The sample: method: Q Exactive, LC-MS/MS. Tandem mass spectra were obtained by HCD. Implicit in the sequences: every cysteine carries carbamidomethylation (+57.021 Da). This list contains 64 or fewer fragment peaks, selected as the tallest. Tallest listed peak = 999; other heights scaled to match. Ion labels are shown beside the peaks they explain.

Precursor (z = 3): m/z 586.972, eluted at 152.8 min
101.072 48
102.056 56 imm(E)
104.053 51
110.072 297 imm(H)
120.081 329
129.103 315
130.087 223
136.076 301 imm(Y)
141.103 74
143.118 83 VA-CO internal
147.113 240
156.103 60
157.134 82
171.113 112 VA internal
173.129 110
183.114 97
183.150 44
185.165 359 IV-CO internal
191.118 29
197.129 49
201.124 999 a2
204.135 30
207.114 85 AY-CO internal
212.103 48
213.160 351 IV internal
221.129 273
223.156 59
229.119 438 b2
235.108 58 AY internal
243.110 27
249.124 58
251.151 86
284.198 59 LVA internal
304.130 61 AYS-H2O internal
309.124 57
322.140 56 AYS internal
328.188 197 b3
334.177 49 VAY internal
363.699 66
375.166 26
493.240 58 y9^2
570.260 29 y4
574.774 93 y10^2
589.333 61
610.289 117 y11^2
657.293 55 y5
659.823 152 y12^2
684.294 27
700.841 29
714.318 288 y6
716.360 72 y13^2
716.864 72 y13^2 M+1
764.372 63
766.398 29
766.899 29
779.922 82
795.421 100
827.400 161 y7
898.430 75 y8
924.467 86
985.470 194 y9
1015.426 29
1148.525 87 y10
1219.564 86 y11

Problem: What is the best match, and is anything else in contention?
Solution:
1. DIVLVAYSALGSHREE (confidence 90%)